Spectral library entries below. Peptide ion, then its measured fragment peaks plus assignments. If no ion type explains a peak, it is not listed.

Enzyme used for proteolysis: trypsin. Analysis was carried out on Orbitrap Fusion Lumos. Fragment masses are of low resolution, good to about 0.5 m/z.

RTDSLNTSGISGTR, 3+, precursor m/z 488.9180
* (333.29 12) [y3+]
* (395.02 13) [b7++]
* (420.31 75) [y4+]
* (460.24 34) [b4+]
* (483.27 32) [precursor-H2O+++]
* (533.44 19) [y5+]
* (545.35 15) [a5+]
* (555.31 15) [b5-H2O+]
* (573.32 49) [b5+]
* (590.34 100) [y6+]
* (677.38 52) [y7+]
* (687.35 59) [b6+]
* (778.52 16) [y8+]
* (788.43 16) [b7+]
* (932.52 39) [b9+]
Reliability: 99%

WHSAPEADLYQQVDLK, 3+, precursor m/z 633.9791
* (260.22 8) [y2+]
* (324.19 11) [b2+]
* (375.31 10) [y3+]
* (390.20 4) [b7++]
* (411.28 4) [b3+]
* (447.65 12) [b8++]
* (454.26 5) [a4+]
* (464.30 7) [b4-H2O+]
* (474.38 12) [y4+]
* (482.28 12) [b4+]
* (584.40 6) [y5-H2O+]
* (585.39 11) [y5-NH3+]
* (602.38 22) [y5+]
* (690.36 5) [b6-H2O+]
* (708.36 18) [b6+]
* (712.43 9) [y6-H2O+]
* (713.45 24) [y6-NH3+]
* (730.47 39) [y6+]
* (761.44 6) [b7-H2O+]
* (779.45 10) [b7+]
* (876.35 13) [b8-H2O+ or y7-NH3+]
* (893.53 46) [y7+]
* (894.42 100) [b8+]
* (989.52 12) [b9-H2O+]
* (1006.56 7) [y8+]
* (1007.49 50) [b9+]
* (1121.66 9) [y9+]
* (1170.54 11) [b10+]
* (1298.62 4) [b11+]
Reliability: 95%
Also possible: HWSAPEADLYQQVDLK, 5%

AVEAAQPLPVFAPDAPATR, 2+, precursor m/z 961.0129
* (300.16 7) [b3+]
* (371.23 7) [b4+]
* (442.22 8) [b5+]
* (515.33 21) [y5+]
* (570.48 10) [b6+]
* (710.46 8) [y7-NH3+]
* (727.38 19) [y7+]
* (945.49 14) [y9+]
* (1141.62 49) [y11+]
* (1254.87 9) [y12+]
* (1351.79 100) [y13+]
* (1462.92 7) [y14-NH3+]
* (1479.80 8) [y14+]
* (1550.96 7) [y15+]
Reliability: 99%

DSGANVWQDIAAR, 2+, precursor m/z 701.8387
* (185.19 2) [b2-H2O+]
* (242.05 6) [b3-H2O+]
* (246.18 2) [y2+]
* (260.11 5) [b3+]
* (313.28 2) [b4-H2O+]
* (317.28 5) [y3+]
* (331.20 5) [b4+]
* (412.40 2) [y4-H2O+]
* (427.32 3) [b5-H2O+]
* (428.20 7) [b5-NH3+]
* (430.35 8) [y4+]
* (445.20 8) [b5+]
* (516.28 3) [a6+]
* (526.20 3) [b6-H2O+]
* (544.30 11) [b6+]
* (545.34 15) [y5+]
* (656.45 4) [y6-NH3+]
* (673.39 23) [y6+]
* (730.45 3) [b7+]
* (842.50 3) [y7-NH3+]
* (859.47 100) [y7+]
* (958.58 20) [y8+]
* (1055.54 4) [y9-NH3+]
* (1072.64 31) [y9+]
* (1143.73 3) [y10+]
* (1200.74 3) [y11+]
Reliability: 99%

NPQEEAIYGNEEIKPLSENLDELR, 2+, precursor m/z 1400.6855
* (340.15 3) [b3+]
* (417.28 8) [y3+]
* (469.30 6) [b4+]
* (532.33 4) [y4+]
* (581.26 5) [b5-NH3+]
* (598.33 9) [b5+]
* (651.29 4) [b6-H2O+]
* (652.37 10) [b6-NH3+]
* (669.34 30) [b6+]
* (754.45 4) [a7+]
* (759.46 10) [y6+]
* (765.32 6) [b7-NH3+]
* (782.43 17) [b7+]
* (888.51 6) [y7+]
* (945.52 10) [b8+]
* (975.51 13) [y8+]
* (1002.43 3) [b9+]
* (1010.07 8) [y17++]
* (1066.53 4) [y18++]
* (1093.07 3) [y19-H2O++]
* (1167.66 6) [y10-H2O+]
* (1185.64 100) [y10+]
* (1295.58 13) [y22++]
* (1313.81 33) [y11+]
* (1343.89 19) [y23++]
* (1374.69 6) [b12+]
* (1391.90 39) [precursor-H2O++]
* (1426.91 16) [y12+]
* (1470.77 5) [b13-NH3+]
* (1487.77 6) [b13+]
* (1555.88 16) [y13+]
* (1615.92 5) [b14+]
* (1684.89 9) [y14+]
* (1799.00 9) [y15+]
* (1838.11 6) [y16-H2O+]
* (1856.00 41) [y16+]
Reliability: 99%